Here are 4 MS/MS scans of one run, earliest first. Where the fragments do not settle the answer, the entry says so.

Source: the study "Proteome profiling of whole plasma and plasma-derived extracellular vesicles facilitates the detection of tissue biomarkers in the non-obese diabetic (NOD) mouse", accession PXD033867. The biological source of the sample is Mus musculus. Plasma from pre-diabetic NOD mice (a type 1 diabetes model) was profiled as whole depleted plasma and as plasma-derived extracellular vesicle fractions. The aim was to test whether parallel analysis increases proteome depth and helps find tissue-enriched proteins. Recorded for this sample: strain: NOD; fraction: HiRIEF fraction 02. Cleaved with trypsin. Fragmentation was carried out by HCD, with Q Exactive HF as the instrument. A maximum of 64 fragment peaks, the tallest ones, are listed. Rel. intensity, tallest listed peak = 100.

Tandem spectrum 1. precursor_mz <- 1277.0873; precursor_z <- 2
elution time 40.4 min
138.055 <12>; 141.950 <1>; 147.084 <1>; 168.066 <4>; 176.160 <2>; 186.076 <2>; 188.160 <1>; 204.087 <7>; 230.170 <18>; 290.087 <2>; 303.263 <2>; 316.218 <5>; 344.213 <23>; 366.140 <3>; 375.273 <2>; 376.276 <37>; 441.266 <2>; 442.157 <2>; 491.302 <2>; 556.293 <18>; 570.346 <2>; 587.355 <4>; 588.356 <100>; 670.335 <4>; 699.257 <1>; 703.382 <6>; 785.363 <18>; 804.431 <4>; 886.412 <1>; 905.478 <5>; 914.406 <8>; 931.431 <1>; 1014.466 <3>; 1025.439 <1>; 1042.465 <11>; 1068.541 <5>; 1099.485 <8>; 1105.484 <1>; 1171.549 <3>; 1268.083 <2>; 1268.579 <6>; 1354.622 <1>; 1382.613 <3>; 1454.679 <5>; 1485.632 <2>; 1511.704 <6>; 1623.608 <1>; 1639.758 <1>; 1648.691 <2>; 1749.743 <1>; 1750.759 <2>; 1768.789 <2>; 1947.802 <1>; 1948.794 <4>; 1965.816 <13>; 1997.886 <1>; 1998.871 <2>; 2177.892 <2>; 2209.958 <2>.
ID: [TMT6plex]-NPDNDEQGPWCYTTDPDK[TMT6plex] (99%)
PTMs: a TMT 6/10/11-plex tag on the N-terminus and a TMT 6/10/11-plex tag on K18
Molecular formula: C104[13C]8H163N25[15N]2O39S
Theoretical neutral mass: 2552.1531 Da
Bonds covered: 16 of 17
Taxon: Mus musculus
Order not shown by the fragments: P9-W10
Fragment matches: intact tag at 230.170, a1 at 316.218, b1 at 344.213, y1 at 376.276, b2 at 441.266, int PDND at 442.157, y2 at 491.302, b3 at 556.293, y3-18 at 570.346, y3 at 588.356, b4 at 670.335, int PDNDEQ at 699.257, y4 at 703.382, b5 at 785.363, y5 at 804.431, a6 at 886.412, y6 at 905.478, b6 at 914.406, a7 at 1014.466, b7-17 at 1025.439, b7 at 1042.465, y7 at 1068.541, b8 at 1099.485, y17^2 at 1105.484, y8 at 1171.549, precursor-18^2 at 1268.083, precursor-17^2 at 1268.579, a10 at 1354.622, b10 at 1382.613, y10 at 1454.679, b11 at 1485.632, y11 at 1511.704, y12 at 1639.758, b12 at 1648.691, b13 at 1749.743, b13+i at 1750.759, b15-18 at 1947.802, b15-17 at 1948.794, b15 at 1965.816, y15 at 1997.886, b17 at 2177.892, y17 at 2209.958

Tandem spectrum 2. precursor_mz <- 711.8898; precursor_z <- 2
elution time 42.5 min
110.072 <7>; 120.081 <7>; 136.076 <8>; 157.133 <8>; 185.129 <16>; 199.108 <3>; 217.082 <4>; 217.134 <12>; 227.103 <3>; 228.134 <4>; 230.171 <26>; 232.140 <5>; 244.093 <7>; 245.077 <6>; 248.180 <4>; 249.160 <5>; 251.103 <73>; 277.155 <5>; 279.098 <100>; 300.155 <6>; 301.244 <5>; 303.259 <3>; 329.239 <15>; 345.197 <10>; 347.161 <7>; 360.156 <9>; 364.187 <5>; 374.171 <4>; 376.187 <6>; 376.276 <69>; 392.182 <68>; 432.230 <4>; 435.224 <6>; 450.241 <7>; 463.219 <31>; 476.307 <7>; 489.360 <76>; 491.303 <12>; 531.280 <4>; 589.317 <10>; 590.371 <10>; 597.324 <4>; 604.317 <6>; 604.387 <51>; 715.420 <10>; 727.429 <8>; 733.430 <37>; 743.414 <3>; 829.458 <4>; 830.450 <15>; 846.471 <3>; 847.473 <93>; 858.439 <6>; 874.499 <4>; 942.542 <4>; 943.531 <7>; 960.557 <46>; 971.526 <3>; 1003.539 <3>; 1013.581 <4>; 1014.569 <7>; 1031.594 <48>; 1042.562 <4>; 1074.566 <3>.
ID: DYIALNEDLK[TMT6plex] (99%)
PTMs: a TMT 6/10/11-plex tag on K10
Molecular formula: C61[13C]4H104N13[15N]O21
Theoretical neutral mass: 1421.7605 Da
Bonds covered: 8 of 9
Order not shown by the fragments: D1-Y2
Fragment matches: immonium Y at 136.076, int IA-28 at 157.133, int IA at 185.129, int ED-28 at 217.082, int LN at 228.134, intact tag at 230.171, int NE at 244.093, int ED at 245.077, int YI-28 at 249.160, a2 at 251.103, int YI at 277.155, b2 at 279.098, a3 at 364.187, b3-18 at 374.171, y1 at 376.276, b3 at 392.182, a4 at 435.224, b4 at 463.219, y2 at 489.360, y3 at 604.387, y4-18 at 715.420, y4 at 733.430, y5-18 at 829.458, y5-17 at 830.450, y5 at 847.473, y6-18 at 942.542, y6-17 at 943.531, y6 at 960.557, y7-18 at 1013.581, y7-17 at 1014.569, y7 at 1031.594

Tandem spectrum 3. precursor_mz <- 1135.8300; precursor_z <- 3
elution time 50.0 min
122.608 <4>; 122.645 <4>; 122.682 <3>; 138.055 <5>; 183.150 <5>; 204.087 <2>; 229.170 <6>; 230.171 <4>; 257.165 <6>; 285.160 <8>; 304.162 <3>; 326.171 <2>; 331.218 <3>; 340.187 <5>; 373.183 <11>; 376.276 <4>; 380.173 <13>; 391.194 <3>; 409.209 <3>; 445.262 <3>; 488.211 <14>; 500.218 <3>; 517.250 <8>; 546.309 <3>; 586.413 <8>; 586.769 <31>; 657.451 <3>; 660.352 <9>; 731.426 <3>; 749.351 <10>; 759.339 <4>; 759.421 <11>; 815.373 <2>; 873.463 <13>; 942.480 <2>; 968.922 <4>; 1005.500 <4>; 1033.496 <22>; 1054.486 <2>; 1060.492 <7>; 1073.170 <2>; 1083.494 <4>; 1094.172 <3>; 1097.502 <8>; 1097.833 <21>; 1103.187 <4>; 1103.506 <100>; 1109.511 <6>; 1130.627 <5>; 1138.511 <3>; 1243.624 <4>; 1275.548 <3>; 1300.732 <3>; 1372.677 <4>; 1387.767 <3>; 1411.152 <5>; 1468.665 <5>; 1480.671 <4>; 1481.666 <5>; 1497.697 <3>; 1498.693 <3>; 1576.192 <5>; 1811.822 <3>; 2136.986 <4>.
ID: [TMT6plex]-TNTNVNC[Carbamidomethyl]PIEC[Carbamidomethyl]FMPLDVQADRDDS[Phospho]RE (95%)
PTMs: a TMT 6/10/11-plex tag on the N-terminus, carbamidomethylation on C7, carbamidomethylation on C11 and phosphorylation on S24
Molecular formula: C133[13C]4H219N39[15N]O53PS3
Theoretical neutral mass: 3404.4675 Da
Bonds covered: 10 of 25
Taxon: Mus musculus
Order not shown by the fragments: P8-I9, C11-S24, R25-E26
Fragment matches: intact tag at 230.171, y2 at 304.162, int PLD at 326.171, b1 at 331.218, int PIE at 340.187, y3-98 at 373.183, y6-98^2 at 380.173, b2 at 445.262, y4-98 at 488.211, int C[Carbamidomethyl]PIE at 500.218, b3 at 546.309, y10-98^2 at 586.769, b4 at 660.352, a5 at 731.426, y13-98^2 at 749.351, y6-98 at 759.339, b5 at 759.421, b6 at 873.463, a7 at 1005.500, b7 at 1033.496, b9 at 1243.624, b10 at 1372.677, y13-98 at 1497.697, y13-98+i at 1498.693

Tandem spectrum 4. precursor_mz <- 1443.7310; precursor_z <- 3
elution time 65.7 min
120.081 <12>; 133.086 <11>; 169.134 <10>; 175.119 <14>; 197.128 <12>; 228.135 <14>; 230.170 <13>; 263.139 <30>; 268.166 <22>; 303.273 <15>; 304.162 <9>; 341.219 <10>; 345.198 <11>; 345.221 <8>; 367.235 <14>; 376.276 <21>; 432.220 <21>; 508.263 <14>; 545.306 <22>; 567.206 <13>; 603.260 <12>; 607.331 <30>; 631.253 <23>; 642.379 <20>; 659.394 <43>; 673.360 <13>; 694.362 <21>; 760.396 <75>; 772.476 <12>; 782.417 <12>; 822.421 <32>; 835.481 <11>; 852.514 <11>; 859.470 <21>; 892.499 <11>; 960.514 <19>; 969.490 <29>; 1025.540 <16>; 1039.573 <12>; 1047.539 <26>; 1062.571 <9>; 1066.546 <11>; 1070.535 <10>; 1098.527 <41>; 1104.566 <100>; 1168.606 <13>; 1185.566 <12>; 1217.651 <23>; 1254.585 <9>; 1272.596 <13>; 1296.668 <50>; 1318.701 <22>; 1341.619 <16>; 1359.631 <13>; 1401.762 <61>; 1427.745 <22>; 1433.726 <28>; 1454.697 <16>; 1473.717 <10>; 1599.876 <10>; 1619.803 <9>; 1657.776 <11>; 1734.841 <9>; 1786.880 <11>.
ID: [TMT6plex]-DYVSQFESSSLGQQLNLNLLENWDTLGSTVSQLQER with an M+1 precursor (75%) / [TMT6plex]-DYVSQFESSSLGQQLNLNLLEN[Deamidated]WDTLGSTVSQLQER (20%)
The 1 Da shift has two readings: isotope or deamidation.
Taxon: Mus musculus
Fragment matches under the best match: immonium F at 120.081, y1 at 175.119, int LN at 228.135, intact tag at 230.170, int YV at 263.139, y2 at 304.162, int LNL at 341.219, b1 at 345.198, y3 at 432.220, b2 at 508.263, y4 at 545.306, b3 at 607.331, y5 at 673.360, b4 at 694.362, y6 at 760.396, b5 at 822.421, y7 at 859.470, y8 at 960.514, b6 at 969.490, y9 at 1047.539, a7 at 1070.535, b7 at 1098.527, y10 at 1104.566, b8 at 1185.566, y11 at 1217.651, b9-18 at 1254.585, b9 at 1272.596, y12 at 1318.701, b10-18 at 1341.619, b10 at 1359.631, y13 at 1433.726, b11-18 at 1454.697, y14 at 1619.803